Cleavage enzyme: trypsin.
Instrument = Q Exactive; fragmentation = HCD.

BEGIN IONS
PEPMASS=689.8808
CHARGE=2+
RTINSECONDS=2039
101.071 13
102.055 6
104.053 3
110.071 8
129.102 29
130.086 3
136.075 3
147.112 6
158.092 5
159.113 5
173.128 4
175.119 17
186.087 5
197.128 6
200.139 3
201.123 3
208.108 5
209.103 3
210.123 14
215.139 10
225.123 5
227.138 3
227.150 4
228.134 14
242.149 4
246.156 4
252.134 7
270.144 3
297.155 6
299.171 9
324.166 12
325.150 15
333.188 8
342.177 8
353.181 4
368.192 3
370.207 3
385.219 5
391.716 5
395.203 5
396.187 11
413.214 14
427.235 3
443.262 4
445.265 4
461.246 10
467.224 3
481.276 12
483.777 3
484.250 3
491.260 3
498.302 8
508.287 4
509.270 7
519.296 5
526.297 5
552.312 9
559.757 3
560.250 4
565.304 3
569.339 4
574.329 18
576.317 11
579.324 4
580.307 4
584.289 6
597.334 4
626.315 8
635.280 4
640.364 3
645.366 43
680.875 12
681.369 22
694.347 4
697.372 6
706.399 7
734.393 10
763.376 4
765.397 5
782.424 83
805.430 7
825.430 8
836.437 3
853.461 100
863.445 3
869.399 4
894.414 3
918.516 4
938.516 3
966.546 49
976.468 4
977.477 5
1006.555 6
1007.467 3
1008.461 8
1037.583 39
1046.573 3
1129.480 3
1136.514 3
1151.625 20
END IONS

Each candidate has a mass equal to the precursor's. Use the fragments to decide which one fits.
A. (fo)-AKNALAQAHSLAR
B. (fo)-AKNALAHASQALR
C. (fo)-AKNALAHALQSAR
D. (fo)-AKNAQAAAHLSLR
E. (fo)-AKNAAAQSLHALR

It is C, (fo)-AKNALAHALQSAR.

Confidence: strong, 85%
Peaks accounted for: 853.461: y8 | 782.424: y7 | 966.546: y9 | 645.366: y6 | 1037.583: y10 | 681.369: p-NH3²⁺ | 1151.625: y11 | 574.329: y5 | 175.119: y1 | 325.150: b3-NH3 | 413.214: b4 | 228.134: b2 | 210.123: b2-H2O | 101.071: Q immonium | 680.875: p-H2O²⁺ | 324.166: b3-H2O | 396.187: b4-NH3 | 576.317: y11²⁺ | 734.393: b7 | 461.246: y4 | 299.171: b6²⁺ | 498.302: a5 | 342.177: b3 | 110.071: H immonium | 333.188: y3 | 706.399: a7 | 805.430: b8 | 509.270: b5-NH3 | 391.716: y7²⁺ | 395.203: b4-H2O | 526.297: b5 | 385.219: a4 | 519.296: y10²⁺ | 158.092: y1-NH3 | 186.087: internal NA | 765.397: y7-NH3 | 579.324: b6-H2O | 569.339: a6 | 580.307: b6-NH3 | 246.156: y2 | 597.334: b6 | 918.516: b9 | 508.287: b5-H2O | 242.149: internal LQ | 200.139: a2 | 836.437: y8-NH3 | 209.103: internal AH | 640.364: y12²⁺ | 1046.573: b10 | 370.207: internal NALA | 427.235: y8²⁺ | 483.777: y9²⁺